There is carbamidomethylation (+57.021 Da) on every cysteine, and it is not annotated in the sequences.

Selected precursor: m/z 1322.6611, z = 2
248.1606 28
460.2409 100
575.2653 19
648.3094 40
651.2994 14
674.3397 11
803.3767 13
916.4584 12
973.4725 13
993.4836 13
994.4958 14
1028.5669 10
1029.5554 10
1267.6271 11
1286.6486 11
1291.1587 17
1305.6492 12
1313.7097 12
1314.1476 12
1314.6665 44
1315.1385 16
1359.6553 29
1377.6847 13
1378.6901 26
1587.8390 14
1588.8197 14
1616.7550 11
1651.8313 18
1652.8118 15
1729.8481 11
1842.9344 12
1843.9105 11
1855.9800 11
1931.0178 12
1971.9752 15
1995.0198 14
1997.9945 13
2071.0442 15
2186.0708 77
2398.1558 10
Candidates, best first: not identified
Measured neutral mass: 2643.308 Da

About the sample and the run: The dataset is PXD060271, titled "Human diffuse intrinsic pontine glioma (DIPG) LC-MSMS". The analysed material came from Homo sapiens. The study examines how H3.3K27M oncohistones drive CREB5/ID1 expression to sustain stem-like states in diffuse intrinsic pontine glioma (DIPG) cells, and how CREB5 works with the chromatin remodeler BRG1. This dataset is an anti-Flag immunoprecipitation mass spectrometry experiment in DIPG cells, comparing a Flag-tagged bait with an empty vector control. The protease here was trypsin. Instrument: Q Exactive HF, HCD.